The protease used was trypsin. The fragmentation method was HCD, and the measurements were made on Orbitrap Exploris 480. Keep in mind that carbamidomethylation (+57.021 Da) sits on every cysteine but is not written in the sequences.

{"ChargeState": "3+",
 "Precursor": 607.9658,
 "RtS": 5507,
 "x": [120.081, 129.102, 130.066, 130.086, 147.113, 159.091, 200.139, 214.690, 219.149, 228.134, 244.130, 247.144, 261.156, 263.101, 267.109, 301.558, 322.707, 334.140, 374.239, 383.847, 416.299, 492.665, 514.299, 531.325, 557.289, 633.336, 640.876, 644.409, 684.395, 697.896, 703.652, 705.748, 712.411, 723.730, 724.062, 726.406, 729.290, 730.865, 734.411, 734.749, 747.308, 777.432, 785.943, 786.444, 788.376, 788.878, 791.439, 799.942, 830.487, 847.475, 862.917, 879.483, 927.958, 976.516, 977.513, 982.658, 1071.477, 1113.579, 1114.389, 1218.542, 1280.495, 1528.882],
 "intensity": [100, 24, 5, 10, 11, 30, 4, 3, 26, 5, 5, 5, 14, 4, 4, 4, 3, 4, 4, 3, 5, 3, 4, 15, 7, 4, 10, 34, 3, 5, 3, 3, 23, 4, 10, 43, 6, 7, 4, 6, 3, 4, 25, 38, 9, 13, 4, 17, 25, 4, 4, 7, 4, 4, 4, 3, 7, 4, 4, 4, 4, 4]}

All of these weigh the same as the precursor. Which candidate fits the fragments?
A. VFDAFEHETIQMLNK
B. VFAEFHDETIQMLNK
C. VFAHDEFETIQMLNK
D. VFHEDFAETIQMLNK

A, which is VFDAFEHETIQMLNK.

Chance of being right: 0.99
Explained peaks: 120.081 [Imm-F] | 129.102 [y1-H2O] | 130.086 [y1-NH3] | 147.113 [y1] | 219.149 [a2] | 244.130 [y2-NH3] | 247.144 [b2] | 261.156 [y2] | 334.140 [internal-FDA] | 374.239 [y3] | 557.289 [y9²⁺] | 633.336 [y5] | 730.865 [y12²⁺] | 788.376 [y13²⁺] | 788.878 [y13²⁺ isotope] | 847.475 [y7] | 976.516 [y8] | 977.513 [y8 isotope] | 1113.579 [y9]